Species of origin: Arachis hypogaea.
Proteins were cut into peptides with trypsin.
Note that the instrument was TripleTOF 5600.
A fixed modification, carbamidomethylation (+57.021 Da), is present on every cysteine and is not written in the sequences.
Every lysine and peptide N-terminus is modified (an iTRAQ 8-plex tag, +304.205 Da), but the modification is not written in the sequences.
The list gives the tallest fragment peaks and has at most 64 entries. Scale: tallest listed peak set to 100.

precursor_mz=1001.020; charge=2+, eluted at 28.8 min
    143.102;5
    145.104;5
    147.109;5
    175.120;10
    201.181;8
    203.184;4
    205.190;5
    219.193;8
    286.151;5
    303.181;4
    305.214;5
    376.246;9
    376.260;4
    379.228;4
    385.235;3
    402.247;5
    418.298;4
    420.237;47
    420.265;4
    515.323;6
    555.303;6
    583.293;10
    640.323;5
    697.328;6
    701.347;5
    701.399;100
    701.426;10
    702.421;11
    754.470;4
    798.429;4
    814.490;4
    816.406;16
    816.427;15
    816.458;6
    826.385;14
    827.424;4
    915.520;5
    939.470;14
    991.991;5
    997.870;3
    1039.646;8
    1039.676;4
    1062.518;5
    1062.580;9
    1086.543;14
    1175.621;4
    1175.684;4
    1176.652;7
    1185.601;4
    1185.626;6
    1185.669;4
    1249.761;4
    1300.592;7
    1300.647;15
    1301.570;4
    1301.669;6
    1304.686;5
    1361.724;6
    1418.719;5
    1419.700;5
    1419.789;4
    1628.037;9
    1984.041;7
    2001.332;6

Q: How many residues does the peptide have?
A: It has 15 residues.

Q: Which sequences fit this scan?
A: DYGGELFVN(deam)GEIVQR
Probability correct: 99%

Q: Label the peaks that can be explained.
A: y6 (701.399); b1 (420.237); b9 (1300.647); y7 (816.427); b7 (1086.543); b5 (826.385); b6 (939.470); b2 (583.293); y1 (175.120); y4 (515.323); a2 (555.303); y12 (1361.724); y2-NH3 (286.151); cleaved tag (305.214); y13 (1418.719); b3 (640.323); y3 (402.247); p-H2O++ (991.991); y13-NH3++ (701.347); y11 (1304.686); b8 (1185.601); y2 (303.181); y10 (1175.621)

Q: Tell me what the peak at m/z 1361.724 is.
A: The ion observed at m/z 1361.724 is y12. It represents the last 12 residues (GELFVNGEIVQR), charge 1+.

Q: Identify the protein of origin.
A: Multiple organellar RNA editing factor 2 (Ahy_B09g097901, A0A444XQ41), residues 185 to 199.

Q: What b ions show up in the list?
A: b1, b2, b3, b5, b6, b7, b8 and b9.